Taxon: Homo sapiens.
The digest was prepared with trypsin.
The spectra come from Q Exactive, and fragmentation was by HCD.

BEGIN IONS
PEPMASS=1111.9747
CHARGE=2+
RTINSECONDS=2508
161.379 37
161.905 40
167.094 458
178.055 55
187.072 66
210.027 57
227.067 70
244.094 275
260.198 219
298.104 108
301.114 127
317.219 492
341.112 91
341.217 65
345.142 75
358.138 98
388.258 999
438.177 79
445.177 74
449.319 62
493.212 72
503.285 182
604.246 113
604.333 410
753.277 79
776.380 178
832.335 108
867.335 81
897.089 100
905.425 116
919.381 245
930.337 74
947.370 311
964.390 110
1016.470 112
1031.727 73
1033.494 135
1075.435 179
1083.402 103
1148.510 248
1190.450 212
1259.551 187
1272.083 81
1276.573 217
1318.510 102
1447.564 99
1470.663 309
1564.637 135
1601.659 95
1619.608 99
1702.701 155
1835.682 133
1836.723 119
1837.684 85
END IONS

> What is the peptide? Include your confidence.
DQGGYTMH(cam)QDQEGDTDAGLK
Match confidence: 0.90

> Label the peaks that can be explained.
  187.07 int EG
  227.07 b2-NH3
  244.09 b2
  260.20 y2
  301.11 b3
  317.22 y3
  341.11 b4-NH3
  345.14 int TDAG
  358.14 b4
  388.26 y4
  438.18 int H(cam)QD
  503.29 y5
  604.25 b6-H2O
  604.33 y6
  776.38 y8
  905.43 y9
  919.38 a8
  930.34 b8-NH3
  947.37 b8
  1016.47 y10-NH3
  1033.49 y10
  1075.44 b9
  1148.51 y11
  1190.45 b10
  1259.55 y12-NH3
  1276.57 y12
  1318.51 b11
  1447.56 b12
  1470.66 y13
  1619.61 b14
  1835.68 b16

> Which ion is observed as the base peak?
m/z: 388.258 | Ion: y4 | Description: the last 4 residues (AGLK), charge 1+

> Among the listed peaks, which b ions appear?
b2, b3, b4, b8, b9, b10, b11, b12, b14 and b16.

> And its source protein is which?
Microtubule-associated protein tau (MAPT, P10636), residues 25 to 44.

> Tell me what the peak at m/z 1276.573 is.
For m/z 1276.573, the assignment is y12: the last 12 residues (QDQEGDTDAGLK), charge 1+.